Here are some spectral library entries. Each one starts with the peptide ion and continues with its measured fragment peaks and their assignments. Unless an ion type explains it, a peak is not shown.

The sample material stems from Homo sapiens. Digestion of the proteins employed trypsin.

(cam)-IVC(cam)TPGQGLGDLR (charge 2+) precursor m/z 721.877
242.184 (39) "a2"
270.185 (22) "b2"
288.199 (9) "y2"
430.209 (22) "b3"
531.264 (5) "b4"
630.357 (21) "y6"
912.489 (100) "y9"
1013.536 (24) "y10"
1155.549 (7) "b11"
1173.569 (99) "y11"
1272.644 (5) "y12"
Match confidence: strong

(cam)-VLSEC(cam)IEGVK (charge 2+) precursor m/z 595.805
242.183 (16) "a2"
270.178 (4) "b2"
303.200 (8) "y3"
339.202 (6) "b3-H2O"
432.237 (4) "y4"
468.244 (7) "b4-H2O"
545.332 (8) "y5"
646.286 (11) "b5"
834.403 (6) "y7"
921.435 (100) "y8"
1034.518 (28) "y9"
Match confidence: strong